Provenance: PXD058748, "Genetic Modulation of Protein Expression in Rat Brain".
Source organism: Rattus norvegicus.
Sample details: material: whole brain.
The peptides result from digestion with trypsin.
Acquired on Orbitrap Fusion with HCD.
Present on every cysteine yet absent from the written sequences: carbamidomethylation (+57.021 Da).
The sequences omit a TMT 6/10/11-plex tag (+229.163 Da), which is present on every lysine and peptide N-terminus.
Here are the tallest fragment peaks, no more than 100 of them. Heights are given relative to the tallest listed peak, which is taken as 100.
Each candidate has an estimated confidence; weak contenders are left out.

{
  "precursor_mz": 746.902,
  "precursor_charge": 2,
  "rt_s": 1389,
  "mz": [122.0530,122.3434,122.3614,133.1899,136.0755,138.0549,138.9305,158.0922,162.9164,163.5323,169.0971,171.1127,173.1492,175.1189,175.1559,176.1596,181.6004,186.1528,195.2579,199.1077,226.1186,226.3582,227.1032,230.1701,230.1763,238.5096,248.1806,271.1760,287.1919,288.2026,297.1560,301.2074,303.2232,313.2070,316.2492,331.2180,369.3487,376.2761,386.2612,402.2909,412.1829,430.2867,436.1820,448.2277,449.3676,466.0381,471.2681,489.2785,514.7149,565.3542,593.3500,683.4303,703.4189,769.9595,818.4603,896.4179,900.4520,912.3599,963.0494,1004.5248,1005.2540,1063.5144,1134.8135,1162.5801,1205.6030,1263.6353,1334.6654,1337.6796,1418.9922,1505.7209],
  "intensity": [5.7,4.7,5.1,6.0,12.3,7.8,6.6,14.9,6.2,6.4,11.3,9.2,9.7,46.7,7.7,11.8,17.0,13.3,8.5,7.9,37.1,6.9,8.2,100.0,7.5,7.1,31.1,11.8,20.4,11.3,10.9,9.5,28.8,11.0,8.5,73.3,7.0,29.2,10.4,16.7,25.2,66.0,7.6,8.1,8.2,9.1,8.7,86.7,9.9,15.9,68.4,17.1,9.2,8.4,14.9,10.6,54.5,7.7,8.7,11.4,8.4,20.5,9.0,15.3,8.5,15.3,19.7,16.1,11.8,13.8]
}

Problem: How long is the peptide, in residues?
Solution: Length: 11 residues.

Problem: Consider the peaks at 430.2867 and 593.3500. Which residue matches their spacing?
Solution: They sit 163.0633 apart, and that matches tyrosine (Y) (residue mass 163.0633).

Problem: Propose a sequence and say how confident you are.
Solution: TVYPQADSNLR, probability 99%

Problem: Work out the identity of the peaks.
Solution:
| m/z | ion |
|---|---|
| 175.1189 | y1 |
| 288.2026 | y2 |
| 489.2785 | y4 |
| 900.4520 | y8 |
| 1063.5144 | y9 |
| 1162.5801 | y10 |
| 331.2180 | b1 |
| 430.2867 | b2 |
| 593.3500 | b3 |
| 818.4603 | b5 |
| 1004.5248 | b7 |
| 1205.6030 | b9 |
| 158.0922 | y1-NH3 |
| 271.1760 | y2-NH3 |
| 471.2681 | y4-H2O |
| 303.2232 | a1 |
| 402.2909 | a2 |
| 565.3542 | a3 |
| 226.1186 | int. PQ |
| 297.1560 | int. PQA |
| 412.1829 | int. PQAD |
| 136.0755 | imm. Y |
| 230.1701 | intact tag |

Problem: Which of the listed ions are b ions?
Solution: b1, b2, b3, b5, b7 and b9.

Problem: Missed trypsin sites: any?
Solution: None present.

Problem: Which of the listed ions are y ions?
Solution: y1, y2, y4, y8, y9 and y10.

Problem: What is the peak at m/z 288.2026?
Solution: Peak m/z 288.2026 -> y2: the last 2 residues (LR), charge 1+.